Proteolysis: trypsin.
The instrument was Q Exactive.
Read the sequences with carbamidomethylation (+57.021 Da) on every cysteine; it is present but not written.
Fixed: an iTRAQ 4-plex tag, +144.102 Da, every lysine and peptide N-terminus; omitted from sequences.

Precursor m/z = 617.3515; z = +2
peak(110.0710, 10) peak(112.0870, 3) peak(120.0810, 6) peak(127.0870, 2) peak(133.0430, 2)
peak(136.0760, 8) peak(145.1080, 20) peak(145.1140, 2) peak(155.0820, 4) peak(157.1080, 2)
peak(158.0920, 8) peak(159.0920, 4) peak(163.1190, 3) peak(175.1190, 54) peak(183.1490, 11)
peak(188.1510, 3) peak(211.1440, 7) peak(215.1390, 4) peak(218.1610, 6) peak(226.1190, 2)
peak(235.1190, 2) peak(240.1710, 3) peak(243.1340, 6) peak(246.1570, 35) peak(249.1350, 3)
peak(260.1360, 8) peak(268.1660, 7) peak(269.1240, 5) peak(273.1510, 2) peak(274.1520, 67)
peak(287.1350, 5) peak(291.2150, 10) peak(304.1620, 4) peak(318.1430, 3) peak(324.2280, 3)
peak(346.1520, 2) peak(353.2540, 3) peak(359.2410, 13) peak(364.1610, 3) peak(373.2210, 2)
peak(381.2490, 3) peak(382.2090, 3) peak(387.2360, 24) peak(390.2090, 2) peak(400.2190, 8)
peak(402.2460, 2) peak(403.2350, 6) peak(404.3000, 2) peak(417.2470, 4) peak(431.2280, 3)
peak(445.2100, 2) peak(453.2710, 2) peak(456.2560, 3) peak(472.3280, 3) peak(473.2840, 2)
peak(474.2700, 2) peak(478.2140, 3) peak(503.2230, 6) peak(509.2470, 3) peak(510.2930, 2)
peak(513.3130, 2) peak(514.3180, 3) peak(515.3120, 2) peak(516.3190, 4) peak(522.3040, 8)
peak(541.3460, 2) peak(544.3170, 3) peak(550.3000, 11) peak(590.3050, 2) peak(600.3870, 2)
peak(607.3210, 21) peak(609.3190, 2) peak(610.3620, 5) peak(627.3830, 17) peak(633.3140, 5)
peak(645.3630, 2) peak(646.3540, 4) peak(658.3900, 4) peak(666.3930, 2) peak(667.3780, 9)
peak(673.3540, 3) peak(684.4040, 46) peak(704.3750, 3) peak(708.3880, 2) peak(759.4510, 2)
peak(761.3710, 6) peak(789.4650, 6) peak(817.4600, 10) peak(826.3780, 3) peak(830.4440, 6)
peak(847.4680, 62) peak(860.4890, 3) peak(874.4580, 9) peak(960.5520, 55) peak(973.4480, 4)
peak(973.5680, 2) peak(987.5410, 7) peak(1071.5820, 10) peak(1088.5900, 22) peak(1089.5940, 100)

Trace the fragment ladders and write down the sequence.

For the precursor at m/z 617.3515 in charge state 2+, the neutral mass is 1232.688 Da.

The y-ion series, read from the C-terminus, with a start of 19.018 (water plus a proton):
y1 175.1190: +156.1012 = R
y2 304.1620: +129.0430 = E
y3 417.2470: +113.0850 = L/I
y5 627.3830: +210.1360 = a gap, perhaps L/I + P
y6 684.4040: +57.0210 = G
y7 847.4680: +163.0640 = Y
y8 960.5520: +113.0840 = L/I
The whole peptide (MH+) lies 273.14 above the last y ion, matching E with the terminal +144.10

The b ions, taken from the N-terminus, build up from a proton (1.007):
b1 274.1520: +273.1447 = E with the terminal +144.10
b2 387.2360: +113.0840 = L/I
b3 550.3000: +163.0640 = Y
b4 607.3210: +57.0210 = G
b5 704.3750: +97.0540 = P
b6 817.4600: +113.0850 = L/I
From the last b ion to the whole peptide (MH+ - H2O): 398.23 = an open gap

EIYGPILER matches; calculated mass 1232.689 Da. The steps do not tell L from I, so the letters chosen there are not shown by the ladders.

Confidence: confident
Annotation: 175.12 y1; 304.16 y2; 417.25 y3; 627.38 y5; 684.40 y6; 847.47 y7; 960.55 y8; 274.15 b1; 387.24 b2; 550.30 b3; 607.32 b4; 704.38 b5; 817.46 b6; 157.11 y1-H2O; 158.09 y1-NH3; 287.14 y2-NH3; 400.22 y3-NH3; 610.36 y5-NH3; 666.39 y6-H2O; 667.38 y6-NH3; 830.44 y7-NH3; 246.16 a1; 359.24 a2; 522.30 a3; 789.47 a6; 127.09 GP-CO internal; 155.08 GP internal; 183.15 PI-CO internal; 211.14 PI internal; 215.14 LE-CO internal; 243.13 LE internal; 268.17 GPI internal; 318.14 YGP internal; 324.23 PIL internal; 381.25 GPIL internal; 431.23 IYGP internal; 453.27 PILE internal; 112.09 R-NH3 immonium; 136.08 Y immonium; 145.11 cleaved tag